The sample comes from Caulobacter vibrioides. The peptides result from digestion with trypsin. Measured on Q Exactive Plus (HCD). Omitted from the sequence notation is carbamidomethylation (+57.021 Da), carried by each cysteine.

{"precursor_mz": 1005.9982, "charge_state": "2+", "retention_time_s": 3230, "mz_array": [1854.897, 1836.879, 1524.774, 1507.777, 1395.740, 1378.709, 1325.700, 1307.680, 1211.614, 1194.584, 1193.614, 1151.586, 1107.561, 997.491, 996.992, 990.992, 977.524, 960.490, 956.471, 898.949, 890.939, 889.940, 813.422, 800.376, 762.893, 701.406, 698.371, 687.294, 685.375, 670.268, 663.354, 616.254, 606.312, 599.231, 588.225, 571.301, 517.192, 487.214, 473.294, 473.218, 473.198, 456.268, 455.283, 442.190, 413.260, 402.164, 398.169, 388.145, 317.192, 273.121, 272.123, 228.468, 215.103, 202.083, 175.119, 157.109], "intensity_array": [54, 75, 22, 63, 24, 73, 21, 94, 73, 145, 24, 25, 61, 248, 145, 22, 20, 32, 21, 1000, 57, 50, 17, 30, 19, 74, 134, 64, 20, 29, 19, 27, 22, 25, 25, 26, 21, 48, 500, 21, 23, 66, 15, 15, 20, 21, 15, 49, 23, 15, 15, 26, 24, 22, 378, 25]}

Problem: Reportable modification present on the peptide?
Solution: None.

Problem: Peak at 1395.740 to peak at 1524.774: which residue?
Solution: The match is glutamate (E): gap 129.034, residue mass 129.043.

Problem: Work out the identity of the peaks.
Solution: 175.119 y1 +R; 473.294 y4 +AAR; 701.406 y6 +LD; 977.524 y8 +FE; 1211.614 y10 +SF; 606.312 y10++; 1395.740 y12 +AL; 698.371 y12++; 1524.774 y13 +E; 762.893 y13++; 898.949 y16++ +SNA; 956.471 y17++ +D; 215.103 b2 +VD; 487.214 b5 +SNA; 616.254 b6 +E; 687.294 b7 +A; 800.376 b8 +L; 1836.879 b17; 157.109 y1-H2O; 455.283 y4-H2O; 456.268 y4-NH3; 571.301 y5-NH3; 813.422 y7-NH3; 960.490 y8-NH3; 1107.561 y9-NH3; 1193.614 y10-H2O; 1194.584 y10-NH3; 1307.680 y11-NH3; 1378.709 y12-NH3; 889.940 y16-H2O++; 398.169 b4-H2O; 599.231 b6-NH3; 670.268 b7-NH3; 996.992 parent-H2O++; 997.491 parent-NH3++; 202.083 internal SN; 272.123 internal AEA; 273.121 internal SNA; 388.145 internal DSNA; 402.164 internal SNAE

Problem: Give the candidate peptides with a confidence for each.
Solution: VDSNAEALSFFELDAARR
Confidence in the match: 99%

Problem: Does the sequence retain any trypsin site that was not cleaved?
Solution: 1 missed: after R17.

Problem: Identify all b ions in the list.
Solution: b2, b5, b6, b7, b8 and b17.

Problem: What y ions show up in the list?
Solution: y1, y4, y6, y8, y10, y12, y13, y16 and y17.

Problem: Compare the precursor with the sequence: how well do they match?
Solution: Error +0.6 ppm vs. calculated m/z 1005.9976.